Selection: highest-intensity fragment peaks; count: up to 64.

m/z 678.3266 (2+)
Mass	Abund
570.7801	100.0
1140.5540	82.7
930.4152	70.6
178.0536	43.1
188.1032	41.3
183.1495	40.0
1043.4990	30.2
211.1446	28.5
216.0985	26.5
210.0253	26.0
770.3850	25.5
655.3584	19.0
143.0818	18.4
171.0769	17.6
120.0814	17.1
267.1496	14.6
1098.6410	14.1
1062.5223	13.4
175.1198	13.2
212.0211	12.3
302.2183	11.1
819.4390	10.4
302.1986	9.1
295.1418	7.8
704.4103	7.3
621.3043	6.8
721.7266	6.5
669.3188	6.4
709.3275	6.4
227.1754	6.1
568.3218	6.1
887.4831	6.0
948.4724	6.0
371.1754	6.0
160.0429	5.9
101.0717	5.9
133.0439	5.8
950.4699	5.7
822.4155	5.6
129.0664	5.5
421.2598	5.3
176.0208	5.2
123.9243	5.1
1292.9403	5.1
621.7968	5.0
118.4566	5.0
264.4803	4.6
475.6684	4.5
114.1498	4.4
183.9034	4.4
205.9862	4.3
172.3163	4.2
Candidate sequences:
1. NTPLC[Carbamidomethyl]DSFVFR	confident, 99%
Calculated monoisotopic mass: 1354.6340 Da | Precursor error: +3.4 ppm | Species: Homo sapiens | Residues the ladder does not order: V9-F10
Annotated peaks: {"120.08": "F immonium", "133.04": "C(cam) immonium", "175.12": "y1", "183.15": "int. PL-CO", "188.10": "a2", "211.14": "int. PL", "216.10": "b2", "295.14": "b3-H2O", "371.18": "int. PLC[Carbamidomethyl]", "421.26": "y3", "568.32": "y4", "570.78": "y9 2+", "621.30": "y10 2+", "655.36": "y5", "669.32": "prec-H2O 2+", "770.39": "y6", "930.42": "y7", "1043.50": "y8", "1140.55": "y9"}

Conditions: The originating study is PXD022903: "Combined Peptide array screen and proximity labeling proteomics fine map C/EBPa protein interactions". The sample comes from Homo sapiens. Conditions of this sample: strain: NB4; material: cells; extract: neutravidin pulldown of biotinylated proteins; method: BioID, label-free DDA, Q Exactive HF-X. Cleaved with trypsin. Ion dissociation was performed by HCD.